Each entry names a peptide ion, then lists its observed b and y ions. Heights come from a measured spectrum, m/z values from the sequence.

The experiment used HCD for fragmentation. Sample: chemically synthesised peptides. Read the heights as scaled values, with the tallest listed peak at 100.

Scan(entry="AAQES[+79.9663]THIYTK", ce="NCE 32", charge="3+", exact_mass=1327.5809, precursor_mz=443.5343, x=[136.074, 143.081, 147.113, 248.160, 271.140, 331.187, 381.711, 411.224, 524.308, 629.279, 661.367, 762.414, 929.413], I=[27, 69, 90, 83, 5, 10, 11, 100, 51, 5, 19, 11, 6], assignment=["immonium Y", "b2+", "y1+", "y2+", "b3+", "y5++", "y6++", "y3+", "y4+", "y10++", "y5+", "y6+", "y7+"])

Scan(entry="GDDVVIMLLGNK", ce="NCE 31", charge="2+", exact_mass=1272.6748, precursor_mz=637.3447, x=[147.113, 173.056, 261.156, 288.083, 318.177, 387.151, 431.261, 486.219, 544.345, 599.304, 675.386, 730.344, 788.470, 843.428, 887.538, 986.607, 1101.634], I=[4, 13, 9, 85, 34, 47, 28, 17, 23, 5, 49, 4, 100, 3, 90, 8, 4], assignment=["y1+", "b2+", "y2+", "b3+", "y3+", "b4+", "y4+", "b5+", "y5+", "b6+", "y6+", "b7+", "y7+", "b8+", "y8+", "y9+", "y10+"])

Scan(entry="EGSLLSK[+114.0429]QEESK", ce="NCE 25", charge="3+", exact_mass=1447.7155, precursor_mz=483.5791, x=[147.113, 187.071, 234.145, 274.103, 310.648, 363.187, 431.717, 475.233, 492.230, 500.271, 531.775, 588.317, 620.289, 631.833, 660.344, 862.427, 949.458], I=[5, 2, 17, 1, 2, 8, 24, 100, 23, 1, 55, 8, 30, 4, 4, 2, 5], assignment=["y1+", "b2+", "y2+", "b3+", "y5++", "y3+", "y6++", "y7++", "y4+", "b5+", "y8++", "y9++", "y5+", "y10++", "y11++", "y6+", "y7+"])

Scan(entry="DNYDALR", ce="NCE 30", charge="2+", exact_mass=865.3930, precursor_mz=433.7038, x=[175.119, 230.077, 288.203, 319.169, 359.240, 393.140, 474.267, 637.330], I=[28, 41, 18, 3, 100, 1, 80, 79], assignment=["y1+", "b2+", "y2+", "y5++", "y3+", "b3+", "y4+", "y5+"])

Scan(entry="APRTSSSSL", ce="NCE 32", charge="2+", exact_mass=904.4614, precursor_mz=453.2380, x=[132.102, 219.134, 325.198, 513.278, 600.310, 687.342, 737.379, 774.374, 834.432], I=[97, 84, 10, 14, 48, 82, 6, 100, 11], assignment=["y1+", "y2+", "b3+", "b5+", "b6+", "b7+", "y7+", "b8+", "y8+"])

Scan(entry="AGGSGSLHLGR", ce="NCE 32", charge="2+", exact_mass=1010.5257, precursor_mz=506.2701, x=[129.066, 175.119, 186.087, 232.140, 273.119, 298.187, 341.703, 345.224, 370.214, 413.730, 442.241, 470.752, 482.283, 595.367, 667.316, 682.399, 739.421, 780.400, 826.453, 883.474, 940.496], I=[29, 21, 24, 55, 7, 7, 10, 57, 36, 45, 69, 100, 95, 43, 19, 38, 76, 10, 24, 33, 14], assignment=["b2+", "y1+", "b3+", "y2+", "b4+", "y5++", "y6++", "y3+", "y7++", "y8++", "y9++", "y10++", "y4+", "y5+", "b8+", "y6+", "y7+", "b9+", "y8+", "y9+", "y10+"])

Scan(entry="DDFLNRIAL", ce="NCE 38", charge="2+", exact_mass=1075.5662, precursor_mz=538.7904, x=[132.102, 203.139, 231.061, 378.130, 381.182, 472.324, 491.214, 586.367, 699.451, 761.358, 846.520, 874.442, 945.479], I=[27, 17, 40, 16, 3, 12, 2, 100, 83, 40, 28, 7, 5], assignment=["y1+", "y2+", "b2+", "b3+", "b6++", "y4+", "b4+", "y5+", "y6+", "b6+", "y7+", "b7+", "b8+"])

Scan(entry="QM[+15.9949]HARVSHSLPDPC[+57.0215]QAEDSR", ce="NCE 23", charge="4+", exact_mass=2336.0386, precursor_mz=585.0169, x=[262.151, 276.101, 289.132, 353.162, 377.178, 433.177, 459.223, 481.703, 491.574, 506.221, 525.749, 544.917, 577.258, 582.291, 587.603, 587.743, 611.282, 654.297, 688.330, 705.316, 736.857, 816.872, 849.381, 865.347, 880.901, 962.400], I=[13, 2, 5, 7, 10, 2, 13, 48, 19, 38, 4, 17, 70, 24, 25, 12, 12, 2, 100, 52, 17, 22, 2, 6, 6, 5], assignment=["y2+", "b2+", "y5++", "y6++", "y3+", "y7++", "b12+++", "y8++", "b13+++", "y4+", "b9++", "b14+++", "y5+", "b10++", "b15+++", "y10++", "b16+++", "b17+++", "b12++", "y6+", "b13++", "b14++", "y15++", "y7+", "b15++", "y8+"])

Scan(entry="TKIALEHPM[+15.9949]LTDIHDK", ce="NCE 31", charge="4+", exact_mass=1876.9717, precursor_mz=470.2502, x=[147.113, 200.103, 230.150, 256.645, 262.140, 343.234, 362.515, 364.682, 397.232, 399.199, 414.271, 421.224, 445.758, 488.910, 512.283, 512.589, 519.276, 527.355, 543.268, 550.284, 575.818, 592.982, 611.798, 627.310, 656.398, 676.319, 683.855, 728.357, 732.861, 768.380, 793.457, 824.922, 841.441, 988.477, 1085.530, 1222.589], I=[13, 17, 57, 58, 33, 28, 11, 2, 6, 64, 6, 1, 2, 4, 38, 2, 11, 2, 31, 5, 2, 1, 22, 22, 5, 16, 10, 16, 58, 100, 8, 2, 10, 4, 37, 1], assignment=["y1+", "y3++", "b2+", "y4++", "y2+", "b3+", "y9+++", "y6++", "b7++", "y3+", "b4+", "y7++", "b8++", "y12+++", "y4+", "y13+++", "b9++", "b5+", "y9++", "y14+++", "b10++", "y15+++", "y10++", "y5+", "b6+", "y11++", "b12++", "y6+", "y12++", "y13++", "b7+", "y14++", "y7+", "y8+", "y9+", "y10+"])